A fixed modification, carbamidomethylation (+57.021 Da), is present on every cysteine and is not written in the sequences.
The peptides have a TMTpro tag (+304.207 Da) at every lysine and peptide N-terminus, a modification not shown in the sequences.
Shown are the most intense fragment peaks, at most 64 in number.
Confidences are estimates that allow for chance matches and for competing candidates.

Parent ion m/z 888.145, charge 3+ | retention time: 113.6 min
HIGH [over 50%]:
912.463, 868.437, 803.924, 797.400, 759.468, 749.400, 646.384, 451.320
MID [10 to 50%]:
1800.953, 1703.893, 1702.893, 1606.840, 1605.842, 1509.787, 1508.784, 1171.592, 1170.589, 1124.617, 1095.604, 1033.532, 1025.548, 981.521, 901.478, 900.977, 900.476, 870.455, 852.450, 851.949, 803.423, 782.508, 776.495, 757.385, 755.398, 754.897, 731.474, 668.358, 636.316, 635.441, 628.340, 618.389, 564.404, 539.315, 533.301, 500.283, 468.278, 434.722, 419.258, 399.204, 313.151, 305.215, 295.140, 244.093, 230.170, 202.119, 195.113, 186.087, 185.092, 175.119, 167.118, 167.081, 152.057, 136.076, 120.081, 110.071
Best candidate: ESDIYIVANEEGQQFALK
Assignment confidence: 99%
Molecular formula: C107[13C]14H190N24[15N]4O38
Protein match: Serine/threonine-protein kinase RIO2 (RIOK2, Q9BVS4)
Location: 106-123
Order not shown by the fragments: E1-D3, A8-Q14
Peak labels: 451.32 (y1) | 564.40 (y2) | 635.44 (y3) | 782.51 (y4) | 636.32 (b3) | 749.40 (b4) | 912.46 (b5) | 1025.55 (b6) | 1124.62 (b7) | 120.08 (F immonium) | 136.08 (Y immonium) | 305.22 (intact tag)

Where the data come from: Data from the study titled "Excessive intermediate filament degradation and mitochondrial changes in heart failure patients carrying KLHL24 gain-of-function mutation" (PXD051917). Sample organism: Homo sapiens. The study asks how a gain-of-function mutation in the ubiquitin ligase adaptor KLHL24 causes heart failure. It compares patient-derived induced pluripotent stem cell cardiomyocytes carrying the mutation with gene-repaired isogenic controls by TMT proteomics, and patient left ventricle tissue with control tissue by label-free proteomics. Digestion enzyme: trypsin. Spectra from Orbitrap Exploris 480, fragmentation method HCD.